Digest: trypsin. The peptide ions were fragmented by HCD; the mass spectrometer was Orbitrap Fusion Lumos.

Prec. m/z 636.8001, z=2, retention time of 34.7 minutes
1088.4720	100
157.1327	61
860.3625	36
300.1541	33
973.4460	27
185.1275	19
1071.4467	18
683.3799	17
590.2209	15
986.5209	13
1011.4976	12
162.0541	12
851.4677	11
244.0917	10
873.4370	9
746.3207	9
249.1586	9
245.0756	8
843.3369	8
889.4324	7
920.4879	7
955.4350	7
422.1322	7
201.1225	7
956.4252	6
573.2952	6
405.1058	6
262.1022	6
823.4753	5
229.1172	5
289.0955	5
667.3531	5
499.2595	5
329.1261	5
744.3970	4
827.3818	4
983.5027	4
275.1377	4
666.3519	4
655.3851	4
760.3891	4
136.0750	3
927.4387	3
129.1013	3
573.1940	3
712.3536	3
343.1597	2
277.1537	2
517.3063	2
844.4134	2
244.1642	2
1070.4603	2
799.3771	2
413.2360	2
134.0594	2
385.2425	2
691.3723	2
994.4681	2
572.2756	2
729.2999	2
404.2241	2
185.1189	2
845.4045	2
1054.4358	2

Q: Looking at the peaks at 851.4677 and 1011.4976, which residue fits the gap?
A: It works out to 160.0299, which fits cysteine (C) with carbamidomethylation (residue mass 160.0306).

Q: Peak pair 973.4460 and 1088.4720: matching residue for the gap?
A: The gap comes to 115.0260. The residue that fits is aspartate (D), residue mass 115.0269.

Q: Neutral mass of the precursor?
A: Result 1271.586 Da; calc: (m/z − 1.00728) × 2.

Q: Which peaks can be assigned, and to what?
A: y2 262.1022; y3 422.1322; y5 590.2209; y6 746.3207; y7 860.3625; y8 973.4460; y9 1088.4720; b2 185.1275; b3 300.1541; b4 413.2360; b6 683.3799; b8 851.4677; b9 1011.4976; y2-H2O 244.0917; y2-NH3 245.0756; y3-NH3 405.1058; y5-NH3 573.1940; y6-NH3 729.2999; y7-NH3 843.3369; y8-H2O 955.4350; y8-NH3 956.4252; y9-H2O 1070.4603; y9-NH3 1071.4467; b6-NH3 666.3519; b9-NH3 994.4681; a2 157.1327; a4 385.2425; a6 655.3851; a8 823.4753; a9 983.5027; int(ID-CO) 201.1225; int(ID) 229.1172; int(C(cam)Q) 289.0955; int(PAC(cam)) 329.1261; int(DLN) 343.1597; int(DLNR) 499.2595

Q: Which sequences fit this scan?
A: AIDLNRPAC(cam)QD
P(correct): 0.99
Other candidates: none in contention

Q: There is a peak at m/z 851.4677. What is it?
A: The m/z 851.4677 peak is b8, meaning the first 8 residues (AIDLNRPA), charge 1+.